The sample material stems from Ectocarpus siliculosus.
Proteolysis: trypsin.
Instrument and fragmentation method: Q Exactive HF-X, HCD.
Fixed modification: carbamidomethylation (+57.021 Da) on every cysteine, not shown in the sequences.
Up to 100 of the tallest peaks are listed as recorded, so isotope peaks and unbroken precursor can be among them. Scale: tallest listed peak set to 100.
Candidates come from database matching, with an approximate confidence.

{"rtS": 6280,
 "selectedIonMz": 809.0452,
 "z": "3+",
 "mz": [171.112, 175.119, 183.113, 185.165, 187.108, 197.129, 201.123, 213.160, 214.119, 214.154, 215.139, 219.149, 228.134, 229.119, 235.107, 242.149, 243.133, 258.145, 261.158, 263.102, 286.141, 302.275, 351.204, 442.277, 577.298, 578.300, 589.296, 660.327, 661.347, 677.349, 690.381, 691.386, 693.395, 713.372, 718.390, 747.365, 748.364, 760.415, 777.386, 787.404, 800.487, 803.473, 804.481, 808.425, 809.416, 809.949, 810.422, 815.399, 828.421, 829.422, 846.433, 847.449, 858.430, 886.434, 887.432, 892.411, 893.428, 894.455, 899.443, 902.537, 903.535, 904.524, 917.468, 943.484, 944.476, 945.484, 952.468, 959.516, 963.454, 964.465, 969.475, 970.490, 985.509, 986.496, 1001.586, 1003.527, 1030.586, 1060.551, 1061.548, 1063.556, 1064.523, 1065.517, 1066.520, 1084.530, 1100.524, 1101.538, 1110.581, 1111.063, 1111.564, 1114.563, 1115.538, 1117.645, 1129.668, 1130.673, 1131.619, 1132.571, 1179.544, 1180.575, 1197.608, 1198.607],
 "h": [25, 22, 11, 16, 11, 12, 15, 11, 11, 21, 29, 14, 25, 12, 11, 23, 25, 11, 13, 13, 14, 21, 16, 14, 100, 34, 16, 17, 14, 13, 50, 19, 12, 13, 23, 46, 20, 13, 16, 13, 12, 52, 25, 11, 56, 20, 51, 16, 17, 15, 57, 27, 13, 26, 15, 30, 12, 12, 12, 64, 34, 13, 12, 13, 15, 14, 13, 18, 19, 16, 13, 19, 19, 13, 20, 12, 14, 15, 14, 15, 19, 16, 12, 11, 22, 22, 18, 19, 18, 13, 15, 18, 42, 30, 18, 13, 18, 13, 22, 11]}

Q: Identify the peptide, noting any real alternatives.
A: DAADM(+15.99)VLADDNFATIVSAVEEGR (firm, 99%)

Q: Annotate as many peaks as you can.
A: y1 at 175.119; y5-H2O++ at 286.141; y5 at 589.296; y6 at 660.327; y7 at 747.365; y7 13C at 748.364; y8-H2O at 828.421; y8-H2O 13C at 829.422; y8 at 846.433; y18-H2O++ at 944.476; y9 at 959.516; y10 at 1060.551; y10 13C at 1061.548; y11-NH3 at 1114.563
Looks chimeric with: VNSGRDSVAVDFDTADSTM(+15.99)GPLR (3+), giving b2 at 214.119; y4 at 442.277; b8 at 815.399; b9 at 886.434; y9 at 963.454; b10 at 985.509